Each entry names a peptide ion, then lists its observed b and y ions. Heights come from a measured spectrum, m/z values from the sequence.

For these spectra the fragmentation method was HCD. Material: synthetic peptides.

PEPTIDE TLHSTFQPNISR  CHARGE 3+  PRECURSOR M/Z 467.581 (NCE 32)
175.119 90 <y1>; 262.151 120 <y2>; 270.642 10 <b5(2+)>; 293.669 180 <y5(2+)>; 344.177 10 <b6(2+)>; 352.198 130 <b3>
375.235 150 <y3>; 439.230 50 <b4>; 489.278 210 <y4>; 540.278 100 <b5>; 586.331 1000 <y5>; 687.346 80 <b6>
714.389 20 <y6>; 815.405 40 <b7>

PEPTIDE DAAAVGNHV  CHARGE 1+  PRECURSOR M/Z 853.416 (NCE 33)
187.071 100 <b2>; 255.145 1000 <y2>; 258.108 590 <b3>; 329.146 670 <b4>; 369.188 260 <y3>; 426.210 680 <y4>
428.214 170 <b5>; 485.235 100 <b6>; 525.278 330 <y5>; 596.315 210 <y6>; 599.278 50 <b7>; 667.352 100 <y7>
736.337 330 <b8>; 738.389 80 <y8>

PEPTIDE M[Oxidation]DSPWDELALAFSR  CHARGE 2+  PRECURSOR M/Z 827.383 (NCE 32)
175.119 80 <y1>; 262.151 160 <y2>; 263.070 950 <b2>; 350.102 390 <b3>; 409.219 280 <y3>; 447.154 20 <b4>
480.257 460 <y4>; 593.341 360 <y5>; 633.234 30 <b5>; 652.835 310 <y11(2+)>; 664.378 540 <y6>; 696.351 50 <y12(2+)>
748.261 20 <b6>; 777.462 380 <y7>; 877.303 20 <b7>; 906.504 420 <y8>; 990.387 10 <b8>; 1021.531 620 <y9>
1061.424 20 <b9>; 1174.509 10 <b10>; 1207.611 290 <y10>; 1304.663 1000 <y11>; 1391.695 120 <y12>; 1506.722 40 <y13>

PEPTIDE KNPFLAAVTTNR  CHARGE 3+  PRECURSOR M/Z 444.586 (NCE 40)
175.119 988 <y1>; 243.145 106 <b2>; 246.132 47 <y4(2+)>; 289.162 106 <y2>; 336.197 47 <b6(2+)>; 340.198 47 <b3>
390.210 341 <y3>; 421.250 35 <b8(2+)>; 487.266 165 <b4>; 491.257 1000 <y4>; 590.326 341 <y5>; 600.350 176 <b5>
661.363 235 <y6>; 671.388 165 <b6>; 732.400 106 <y7>; 742.425 82 <b7>

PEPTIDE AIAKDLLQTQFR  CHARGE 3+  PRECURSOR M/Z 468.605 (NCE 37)
175.119 350 <y1>; 185.128 300 <b2>; 256.166 40 <b3>; 322.187 280 <y2>; 384.261 40 <b4>; 450.246 330 <y3>
453.264 20 <y7(2+)>; 499.287 300 <b5>; 551.294 1000 <y4>; 574.825 30 <y9(2+)>; 610.343 20 <y10(2+)>; 612.372 380 <b6>
679.352 660 <y5>; 725.456 70 <b7>; 792.436 220 <y6>; 905.520 160 <y7>; 1020.547 300 <y8>

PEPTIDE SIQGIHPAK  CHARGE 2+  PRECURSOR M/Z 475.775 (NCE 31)
147.113 470 <y1>; 201.123 490 <b2>; 218.150 80 <y2>; 315.203 810 <y3>; 329.182 150 <b3>; 367.203 650 <b7(2+)>
375.716 120 <y7(2+)>; 386.203 60 <b4>; 452.262 190 <y4>; 622.367 960 <y6>; 733.399 1000 <b7>; 750.426 790 <y7>
804.436 70 <b8>

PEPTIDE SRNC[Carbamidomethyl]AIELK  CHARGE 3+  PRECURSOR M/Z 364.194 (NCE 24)
147.113 470 <y1>; 244.140 90 <b2>; 251.665 100 <y4(2+)>; 259.611 190 <b4(2+)>; 260.197 550 <y2>; 295.129 120 <b5(2+)>
358.183 270 <b3>; 389.239 390 <y3>; 502.324 1000 <y4>; 518.214 530 <b4>; 573.361 200 <y5>; 589.251 420 <b5>
702.335 30 <b6>

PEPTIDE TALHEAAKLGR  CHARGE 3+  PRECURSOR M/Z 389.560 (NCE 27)
173.092 240 <b2>; 173.116 10 <y3(2+)>; 175.119 50 <y1>; 232.140 120 <y2>; 237.163 40 <y4(2+)>; 272.682 20 <y5(2+)>
308.200 30 <y6(2+)>; 345.224 280 <y3>; 372.722 70 <y7(2+)>; 423.235 50 <b4>; 441.251 1000 <y8(2+)>; 473.319 90 <y4>
497.793 680 <y9(2+)>; 533.312 280 <y10(2+)>; 544.357 90 <y5>; 552.278 30 <b5>; 615.394 230 <y6>; 623.315 50 <b6>
694.352 50 <b7>; 744.436 360 <y7>; 881.495 20 <y8>

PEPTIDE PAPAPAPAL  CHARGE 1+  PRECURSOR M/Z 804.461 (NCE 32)
169.097 540 <b2>; 266.150 290 <b3>; 300.192 1000 <y3>; 337.187 1000 <b4>; 371.229 90 <y4>; 434.240 90 <b5>
468.282 710 <y5>; 505.277 290 <b6>; 539.319 60 <y6>; 602.330 20 <b7>; 636.372 440 <y7>; 673.367 30 <b8>
707.409 60 <y8>

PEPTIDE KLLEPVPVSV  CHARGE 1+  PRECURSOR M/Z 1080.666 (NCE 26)
401.239 300 <y4>; 484.313 150 <b4>; 581.366 30 <b5>; 597.361 390 <y6>; 680.434 1000 <b6>; 726.403 70 <y7>
777.487 30 <b7>; 839.487 30 <y8>; 876.555 250 <b8>; 952.571 30 <y9>; 963.587 120 <b9>

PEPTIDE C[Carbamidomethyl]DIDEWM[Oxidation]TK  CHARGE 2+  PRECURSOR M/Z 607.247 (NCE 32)
147.113 70 <y1>; 248.160 150 <y2>; 276.065 1000 <b2>; 389.149 180 <b3>; 395.196 190 <y3>; 504.176 70 <b4>
581.275 250 <y4>; 633.218 30 <b5>; 710.318 210 <y5>; 819.298 10 <b6>; 825.345 600 <y6>; 938.429 310 <y7>
1053.456 110 <y8>

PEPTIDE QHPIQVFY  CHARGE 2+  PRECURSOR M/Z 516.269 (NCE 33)
182.081 1000 <y1>; 238.634 10 <b4(2+)>; 266.125 250 <b2>; 302.664 220 <b5(2+)>; 329.150 490 <y2>; 352.198 40 <b6(2+)>
363.178 40 <b3>; 476.262 190 <b4>; 604.320 670 <b5>; 703.389 670 <b6>; 850.457 100 <b7>

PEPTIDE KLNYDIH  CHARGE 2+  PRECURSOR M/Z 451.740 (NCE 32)
156.077 1000 <y1>; 242.186 40 <b2>; 269.161 400 <y2>; 356.229 30 <b3>; 384.188 100 <y3>; 519.293 30 <b4>
547.251 90 <y4>; 634.320 160 <b5>; 661.294 200 <y5>; 747.404 50 <b6>; 774.378 180 <y6>

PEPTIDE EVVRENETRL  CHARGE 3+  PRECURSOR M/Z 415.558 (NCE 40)
132.102 190 <y1>; 229.118 36 <b2>; 288.203 310 <y2>; 389.251 1000 <y3>; 459.244 405 <y7(2+)>; 508.778 512 <y8(2+)>
518.293 274 <y4>; 558.312 95 <y9(2+)>; 632.336 167 <y5>; 727.373 95 <b6>; 761.379 238 <y6>